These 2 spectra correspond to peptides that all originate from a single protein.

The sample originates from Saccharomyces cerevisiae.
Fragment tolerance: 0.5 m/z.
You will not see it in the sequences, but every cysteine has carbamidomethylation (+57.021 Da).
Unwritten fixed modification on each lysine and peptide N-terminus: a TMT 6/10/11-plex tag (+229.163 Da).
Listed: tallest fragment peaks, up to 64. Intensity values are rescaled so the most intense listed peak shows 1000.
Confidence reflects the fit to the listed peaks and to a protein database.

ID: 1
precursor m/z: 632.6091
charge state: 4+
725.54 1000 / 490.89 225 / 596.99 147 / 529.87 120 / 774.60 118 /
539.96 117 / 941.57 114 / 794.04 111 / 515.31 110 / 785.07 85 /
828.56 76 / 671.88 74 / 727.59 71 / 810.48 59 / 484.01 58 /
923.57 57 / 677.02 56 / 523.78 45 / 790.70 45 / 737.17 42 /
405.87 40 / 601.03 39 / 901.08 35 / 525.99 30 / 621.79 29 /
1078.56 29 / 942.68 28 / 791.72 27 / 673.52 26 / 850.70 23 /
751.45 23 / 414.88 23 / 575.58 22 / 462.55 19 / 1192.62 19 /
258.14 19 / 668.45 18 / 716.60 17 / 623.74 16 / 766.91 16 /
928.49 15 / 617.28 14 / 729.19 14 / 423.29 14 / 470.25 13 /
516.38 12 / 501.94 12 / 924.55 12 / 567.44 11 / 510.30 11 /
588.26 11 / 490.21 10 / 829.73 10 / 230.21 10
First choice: LGDLVTIHPCPDIKYATR (0.99)
Fragment assignments: 490.89 = y6++, 596.99 = y8++, 677.02 = y9++, 725.54 = y10++, 484.01 = y10+++, 794.04 = y11++, 529.87 = y11+++, 901.08 = y13++, 671.88 = y15+++, 515.31 = b3, 727.59 = b5, 828.56 = b6, 941.57 = b7, 539.96 = b8++, 774.60 = b12++, 810.48 = b6-H2O, 923.57 = b7-H2O, 785.07 = y11-H2O++ or b17+++, 516.38 = b3 M+1, 829.73 = b6 M+1, 924.55 = b7-H2O M+1, 942.68 = b7 M+1

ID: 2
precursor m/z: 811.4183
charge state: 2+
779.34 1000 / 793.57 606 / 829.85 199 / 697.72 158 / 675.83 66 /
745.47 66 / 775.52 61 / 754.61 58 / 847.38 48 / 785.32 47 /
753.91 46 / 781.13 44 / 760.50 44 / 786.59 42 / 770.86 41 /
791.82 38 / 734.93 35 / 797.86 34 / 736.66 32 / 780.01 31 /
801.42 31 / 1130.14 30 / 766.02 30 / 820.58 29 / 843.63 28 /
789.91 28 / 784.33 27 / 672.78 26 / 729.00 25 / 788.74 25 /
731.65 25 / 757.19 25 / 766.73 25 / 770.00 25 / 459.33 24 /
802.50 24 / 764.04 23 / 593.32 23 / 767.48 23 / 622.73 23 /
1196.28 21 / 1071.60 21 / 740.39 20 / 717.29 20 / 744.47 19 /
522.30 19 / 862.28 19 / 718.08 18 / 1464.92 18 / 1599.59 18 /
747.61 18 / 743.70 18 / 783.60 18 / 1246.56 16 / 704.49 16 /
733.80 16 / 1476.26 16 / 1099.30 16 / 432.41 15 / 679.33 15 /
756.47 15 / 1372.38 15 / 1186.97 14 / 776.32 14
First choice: YEAYSQQM[Oxidation]K (0.90)
Fragment assignments: 779.34 = y4, 593.32 = b3, 1246.56 = b8, 1071.60 = a7

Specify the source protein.
Cell division control protein 48 (CDC48, P25694).

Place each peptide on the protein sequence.
LGDLVTIHPCPDIKYATR (106-123), YEAYSQQMK (777-785).

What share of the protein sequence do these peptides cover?
They account for 27 of the protein's 835 residues (3%).